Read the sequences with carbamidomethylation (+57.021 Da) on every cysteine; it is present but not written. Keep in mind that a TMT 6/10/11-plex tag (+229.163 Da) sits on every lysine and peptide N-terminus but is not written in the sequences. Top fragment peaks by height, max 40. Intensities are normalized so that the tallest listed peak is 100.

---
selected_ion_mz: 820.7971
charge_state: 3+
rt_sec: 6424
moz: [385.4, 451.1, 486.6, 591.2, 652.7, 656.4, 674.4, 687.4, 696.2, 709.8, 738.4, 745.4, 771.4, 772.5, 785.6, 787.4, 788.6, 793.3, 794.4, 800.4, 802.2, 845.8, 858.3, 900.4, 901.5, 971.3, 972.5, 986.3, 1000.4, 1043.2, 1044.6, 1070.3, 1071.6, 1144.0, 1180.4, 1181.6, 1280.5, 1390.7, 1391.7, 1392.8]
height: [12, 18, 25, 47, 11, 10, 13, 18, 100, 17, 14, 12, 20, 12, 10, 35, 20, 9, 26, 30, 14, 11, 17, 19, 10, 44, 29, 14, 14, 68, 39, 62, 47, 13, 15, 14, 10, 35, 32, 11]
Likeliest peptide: QQSTLIAVPLHGQSPLVTGER
Probability: 0.99
Theoretical neutral mass: 2459.3699 Da | Error: -0.2 ppm | Neutral mass: 2459.369 Da | Order not fixed by the main ion series: Q1-L5, P9-L10, P15-V17, T18-E20
Peaks accounted for:
| m/z | ion |
|---|---|
| 771.4 | y7 |
| 858.3 | y8 +S |
| 986.3 | y9 +Q |
| 1180.4 | y11 +HG |
| 591.2 | y11++ |
| 1390.7 | y13 +PL |
| 696.2 | y13++ |
| 745.4 | y14++ +V |
| 787.4 | b5 |
| 900.4 | b6 +I |
| 971.3 | b7 +A |
| 1280.5 | b10 +VPL |
| 709.8 | b11++ +H |
| 738.4 | b12++ +G |
| 802.2 | b13++ +Q |
| 845.8 | b14++ +S |
| 1000.4 | b17++ +PLV |
| 1144.0 | b20++ +TGE |
| 656.4 | b4-H2O or y6-H2O |
| 674.4 | y6 or b4 |
| 793.3 | b13-NH3++ or b13-H2O++ |
| 1043.2 | y10 or y20-H2O++ |
| 1070.3 | b8 or b19-H2O++ |
| 772.5 | y7 isotope |
| 901.5 | b6 isotope |
| 1391.7 | y13 isotope |

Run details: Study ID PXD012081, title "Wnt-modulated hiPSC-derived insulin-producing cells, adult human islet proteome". In terms of species, the sample is from Homo sapiens. Sample details: run type: fraction series; material: hiPSC-derived pancreatic endocrine cells and adult pancreatic islets (mixed in TMT pool); extract: basic pH reversed-phase peptide fraction. Digestion enzyme: trypsin. For these measurements the instrument was Orbitrap Fusion and fragmentation was done by CID. MS2 resolution: low (0.5 m/z tolerance).